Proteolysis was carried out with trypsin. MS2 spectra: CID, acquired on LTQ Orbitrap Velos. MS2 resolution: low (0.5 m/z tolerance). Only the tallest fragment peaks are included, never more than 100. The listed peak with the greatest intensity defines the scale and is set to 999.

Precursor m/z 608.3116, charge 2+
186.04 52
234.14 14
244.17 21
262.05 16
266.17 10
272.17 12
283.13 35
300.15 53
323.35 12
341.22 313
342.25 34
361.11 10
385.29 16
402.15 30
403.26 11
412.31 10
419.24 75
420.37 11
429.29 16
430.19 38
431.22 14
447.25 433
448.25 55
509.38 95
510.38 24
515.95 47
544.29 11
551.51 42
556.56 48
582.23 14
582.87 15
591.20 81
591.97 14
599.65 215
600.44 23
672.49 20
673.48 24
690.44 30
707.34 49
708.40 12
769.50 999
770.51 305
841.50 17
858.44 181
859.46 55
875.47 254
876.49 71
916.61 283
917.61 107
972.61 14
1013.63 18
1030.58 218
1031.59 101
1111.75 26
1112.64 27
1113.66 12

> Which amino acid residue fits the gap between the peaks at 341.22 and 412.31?
It works out to 71.09, which fits alanine (A) (residue mass 71.04).

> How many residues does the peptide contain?
Peptide length = 11 residues.

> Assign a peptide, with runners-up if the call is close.
NANFPYPAPPK
Assignment confidence: 99%

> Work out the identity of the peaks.
186.04 b2; 244.17 y2; 283.13 b3-NH3; 300.15 b3; 341.22 y3; 412.31 y4; 419.24 a4; 430.19 b4-NH3; 431.22 b4-NH3 iso1; 447.25 b4; 448.25 b4 iso1; 509.38 y5; 510.38 y5 iso1; 515.95 y9²⁺; 544.29 b5; 551.51 y10²⁺; 599.65 precursor-H2O²⁺; 690.44 b6-NH3; 707.34 b6; 708.40 b6 iso1; 769.50 y7; 770.51 y7 iso1; 858.44 b8-NH3; 859.46 b8-NH3 iso1; 875.47 b8; 876.49 b8 iso1; 916.61 y8; 917.61 y8 iso1; 1030.58 y9; 1031.59 y9 iso1

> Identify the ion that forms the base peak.
m/z 769.50, ion y7, the last 7 residues (PYPAPPK), charge 1+.

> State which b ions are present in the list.
b2, b3, b4, b5, b6 and b8.

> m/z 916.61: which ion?
m/z 916.61 is assigned as y8, that is, the last 8 residues (FPYPAPPK), charge 1+.